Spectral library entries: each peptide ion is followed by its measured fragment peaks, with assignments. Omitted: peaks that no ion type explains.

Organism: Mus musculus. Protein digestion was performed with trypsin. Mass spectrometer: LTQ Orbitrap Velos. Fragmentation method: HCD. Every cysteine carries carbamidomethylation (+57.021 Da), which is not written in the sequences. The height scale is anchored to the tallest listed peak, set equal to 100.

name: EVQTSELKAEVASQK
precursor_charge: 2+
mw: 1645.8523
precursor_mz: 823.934
129.10   94.8 = y1-H2O
130.09   46.7 = y1-NH3
147.11   100.0 = y1
201.12   72.7 = a2
211.11   33.0 = b2-H2O
258.15   26.4 = y2-NH3
339.16   39.5 = b3-H2O
357.18   21.7 = b3
362.20   32.2 = y3
440.22   22.2 = b4-H2O
661.35   19.6 = y6
732.39   39.0 = y7
1189.64   19.7 = y11
1290.69   20.9 = y12
P(correct): 99%